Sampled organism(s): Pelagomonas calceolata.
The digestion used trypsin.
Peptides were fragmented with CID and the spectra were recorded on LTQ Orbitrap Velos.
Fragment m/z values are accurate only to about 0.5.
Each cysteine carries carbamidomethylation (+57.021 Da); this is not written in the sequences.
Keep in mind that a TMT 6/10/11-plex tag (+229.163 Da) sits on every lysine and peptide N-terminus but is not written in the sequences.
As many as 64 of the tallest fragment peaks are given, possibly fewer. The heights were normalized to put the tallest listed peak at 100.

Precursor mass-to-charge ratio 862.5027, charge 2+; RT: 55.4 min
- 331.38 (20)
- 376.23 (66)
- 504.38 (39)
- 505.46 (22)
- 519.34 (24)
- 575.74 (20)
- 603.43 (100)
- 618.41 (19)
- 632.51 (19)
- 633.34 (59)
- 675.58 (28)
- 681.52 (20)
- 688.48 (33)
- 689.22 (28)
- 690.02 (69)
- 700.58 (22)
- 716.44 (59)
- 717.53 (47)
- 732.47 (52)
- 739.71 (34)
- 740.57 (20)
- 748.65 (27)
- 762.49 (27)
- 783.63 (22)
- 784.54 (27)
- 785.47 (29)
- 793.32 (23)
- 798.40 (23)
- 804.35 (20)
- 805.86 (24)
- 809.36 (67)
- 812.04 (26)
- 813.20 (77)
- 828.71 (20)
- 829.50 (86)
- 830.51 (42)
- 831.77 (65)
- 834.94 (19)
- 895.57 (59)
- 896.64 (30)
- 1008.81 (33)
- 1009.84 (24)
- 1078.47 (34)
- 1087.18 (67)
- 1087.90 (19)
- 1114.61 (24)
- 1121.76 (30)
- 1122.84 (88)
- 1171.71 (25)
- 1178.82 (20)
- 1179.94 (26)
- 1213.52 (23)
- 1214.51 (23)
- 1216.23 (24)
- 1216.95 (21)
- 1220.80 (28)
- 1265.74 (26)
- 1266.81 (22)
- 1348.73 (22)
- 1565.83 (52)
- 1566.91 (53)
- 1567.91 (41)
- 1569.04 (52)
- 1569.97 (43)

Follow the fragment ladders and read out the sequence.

With a charge of 2+, the precursor at m/z 862.5027 amounts to 1722.991 Da as a neutral molecule.

y ions in order from the C-terminus, measured from water plus a proton (19.018):
y1 376.23: +357.21 = K(+229.16)
y2 504.38: +128.15 = Q
y3 603.43: +99.05 = V
y4 732.47: +129.04 = E
y5 895.57: +163.10 = Y
y6 1008.81: +113.24 = L/I
y7 1121.76: +112.95 = L/I
y8 1178.82: +57.06 = G
y9 1265.74: +86.92 = S
The whole peptide (MH+) lies 458.26 above the last y ion, matching maybe D + N, or Q + T, after taking off the terminal +229.16; order not shown

Starting from a proton (1.007), the b series reads from the N-terminus:
b1 331.38: +330.37 = T with the terminal +229.16
b 716.44: +385.06 = a gap, not read here
b 829.50: +113.06 = L/I
b 1220.80: +391.30 = a gap, not read here
b 1348.73: +127.93 = Q
Whole peptide (MH+, less water) minus the last b ion: 357.26 = K(+229.16)

From b 331.38, y 1265.74 and the neutral mass: 127.89 = Q

Match: TQSGLIYEVQK, calculated mass 1722.992 Da. The steps do not tell L from I, so the letters chosen there are not shown by the ladders.

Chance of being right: 0.99
Identified fragments: [(376.23, "y1+"), (504.38, "y2+"), (603.43, "y3+"), (732.47, "y4+"), (895.57, "y5+"), (1008.81, "y6+"), (1121.76, "y7+"), (1178.82, "y8+"), (1265.74, "y9+"), (633.34, "y9++"), (331.38, "b1+"), (716.44, "b5+"), (829.50, "b6+"), (1220.80, "b9+"), (1348.73, "b10+"), (830.51, "b6+ iso1"), (896.64, "y5+ iso1"), (1009.84, "y6+ iso1"), (1266.81, "y9+ iso1")]